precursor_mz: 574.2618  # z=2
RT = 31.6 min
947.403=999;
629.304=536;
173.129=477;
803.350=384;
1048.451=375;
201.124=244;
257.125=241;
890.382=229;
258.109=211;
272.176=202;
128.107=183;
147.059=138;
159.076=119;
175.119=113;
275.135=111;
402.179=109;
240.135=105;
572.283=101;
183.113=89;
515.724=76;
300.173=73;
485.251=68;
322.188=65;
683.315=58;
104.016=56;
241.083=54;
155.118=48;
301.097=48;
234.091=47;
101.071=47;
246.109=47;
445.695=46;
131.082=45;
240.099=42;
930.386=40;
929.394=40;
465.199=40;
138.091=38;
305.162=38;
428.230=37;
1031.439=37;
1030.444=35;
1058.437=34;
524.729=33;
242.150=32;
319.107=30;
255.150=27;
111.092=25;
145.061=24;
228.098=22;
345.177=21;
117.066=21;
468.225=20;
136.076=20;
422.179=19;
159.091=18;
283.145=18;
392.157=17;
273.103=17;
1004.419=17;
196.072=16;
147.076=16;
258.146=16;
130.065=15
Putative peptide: VTGSC(+71.04)GSYFR
Confidence in the match: 90%
PTMs: propionamide on C5
Calculated mass: 1146.5128 Da
Precursor mass error: -3.3 ppm
Bond coverage: 9 of 9
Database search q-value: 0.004
Protein match: Serine-repeat antigen protein 6 (SERA6, Q9TY96)
Taxon: Plasmodium falciparum
Measured neutral mass: 1146.509 Da
Residues the ladder does not order: none
Peak assignments: 947.403 (y(8)), 629.304 (y(5)), 173.129 (a(2)), 803.350 (y(6)), 1048.451 (y(9)), 201.124 (b(2)), 890.382 (y(7)), 159.076 (int TG), 175.119 (y(1)), 402.179 (y(6) 2+), 240.135 (b(3)-H2O), 572.283 (y(4)), 183.113 (b(2)-H2O), 515.724 (y(9)-H2O 2+), 485.251 (y(3)), 322.188 (y(2)), 301.097 (int GSC(+71.04)-H2O), 246.109 (int TGS), 445.695 (y(7) 2+), 131.082 (int TG-CO), 929.394 (y(8)-H2O), 465.199 (y(8)-H2O 2+), 305.162 (y(2)-NH3), 1031.439 (y(9)-H2O iso1), 1030.444 (y(9)-H2O), 524.729 (y(9) 2+), 319.107 (int GSC(+71.04)), 145.061 (int GS), 228.098 (int TGS-H2O), 345.177 (b(4)), 117.066 (int GS-CO), 468.225 (y(3)-NH3), 136.076 (imm Y), 258.146 (b(3))

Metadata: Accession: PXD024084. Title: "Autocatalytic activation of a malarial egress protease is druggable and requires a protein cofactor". The sample is from Plasmodium falciparum 3D7. Experimental condition: material: schizonts (in human erythrocytes); extract: anti-HA immunoprecipitate, SDS-PAGE gel band; fraction: gel band C. Proteolysis: trypsin. The peptide ions were fragmented by HCD; the mass spectrometer was Orbitrap Fusion Lumos.